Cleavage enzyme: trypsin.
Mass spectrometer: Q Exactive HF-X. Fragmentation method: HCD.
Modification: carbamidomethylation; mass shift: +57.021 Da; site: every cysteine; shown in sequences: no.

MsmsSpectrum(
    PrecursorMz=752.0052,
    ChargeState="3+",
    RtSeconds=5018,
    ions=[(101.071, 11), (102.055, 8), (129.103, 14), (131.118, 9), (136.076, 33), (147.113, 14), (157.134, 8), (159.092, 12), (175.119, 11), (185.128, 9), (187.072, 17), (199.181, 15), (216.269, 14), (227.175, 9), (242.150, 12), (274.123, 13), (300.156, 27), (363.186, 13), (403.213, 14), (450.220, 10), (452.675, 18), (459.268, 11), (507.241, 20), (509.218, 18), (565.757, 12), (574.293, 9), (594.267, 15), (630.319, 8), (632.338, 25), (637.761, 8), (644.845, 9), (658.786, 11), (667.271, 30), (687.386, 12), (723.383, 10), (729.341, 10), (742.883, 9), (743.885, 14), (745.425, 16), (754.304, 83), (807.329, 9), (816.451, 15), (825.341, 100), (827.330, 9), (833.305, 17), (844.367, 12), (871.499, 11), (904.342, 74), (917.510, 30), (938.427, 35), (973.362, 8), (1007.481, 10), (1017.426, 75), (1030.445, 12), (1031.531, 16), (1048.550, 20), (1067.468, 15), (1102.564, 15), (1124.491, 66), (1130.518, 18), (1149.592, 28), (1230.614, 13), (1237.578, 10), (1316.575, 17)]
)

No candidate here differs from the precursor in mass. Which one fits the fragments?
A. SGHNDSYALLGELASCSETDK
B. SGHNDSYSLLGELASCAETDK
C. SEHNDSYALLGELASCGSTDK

SEHNDSYALLGELASCGSTDK (C). How many b and y ions match? 2 for A, 2 for B and 21 for C.

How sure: 99%
Marked peaks: [(147.113, "y1+"), (363.186, "y3+"), (450.220, "y4+"), (507.241, "y5+"), (667.271, "y6+"), (754.304, "y7+"), (825.341, "y8+"), (938.427, "y9+"), (1067.468, "y10+"), (1124.491, "y11+"), (1237.578, "y12+"), (833.305, "b7+"), (904.342, "b8+"), (452.675, "b8++"), (1017.426, "b9+"), (509.218, "b9++"), (1130.518, "b10+"), (565.757, "b10++"), (594.267, "b11++"), (1316.575, "b12+"), (658.786, "b12++"), (129.103, "y1-H2O+"), (807.329, "y8-H2O+"), (157.134, "internal-AL-CO"), (185.128, "internal-AL"), (187.072, "internal-GE"), (199.181, "internal-LL-CO"), (227.175, "internal-LL"), (300.156, "internal-LGE"), (102.055, "imm E"), (136.076, "imm Y")]
Another precursor seems to contribute: LCQACALLDGLNR (2+, m/z 752.38): y1+ 175.119, b2+ 274.123, y4+ 459.268, y5+ 574.293, y8+ 871.499, y9+ 1031.531, y10+ 1102.564